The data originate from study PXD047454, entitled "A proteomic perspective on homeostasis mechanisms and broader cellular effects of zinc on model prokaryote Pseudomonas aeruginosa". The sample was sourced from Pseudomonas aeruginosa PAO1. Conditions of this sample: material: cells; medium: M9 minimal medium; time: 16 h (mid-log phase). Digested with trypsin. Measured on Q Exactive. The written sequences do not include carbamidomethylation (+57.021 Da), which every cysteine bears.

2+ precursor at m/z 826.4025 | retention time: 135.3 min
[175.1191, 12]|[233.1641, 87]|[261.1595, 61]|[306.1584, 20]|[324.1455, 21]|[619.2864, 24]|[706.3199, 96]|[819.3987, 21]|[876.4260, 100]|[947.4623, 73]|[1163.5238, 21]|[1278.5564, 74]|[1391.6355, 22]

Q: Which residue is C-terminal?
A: R, that is, arginine.

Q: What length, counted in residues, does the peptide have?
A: 15 residues in total.

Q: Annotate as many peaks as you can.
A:
y1 175.1191
a2 233.1641
b2 261.1595
y2 306.1584
y5 619.2864
y6 706.3199
y7 819.3987
y8 876.4260
y9 947.4623
y11 1163.5238
y12 1278.5564
y13 1391.6355

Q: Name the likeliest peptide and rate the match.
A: LFIDDTAGISPSEMR
Confidence: 0.99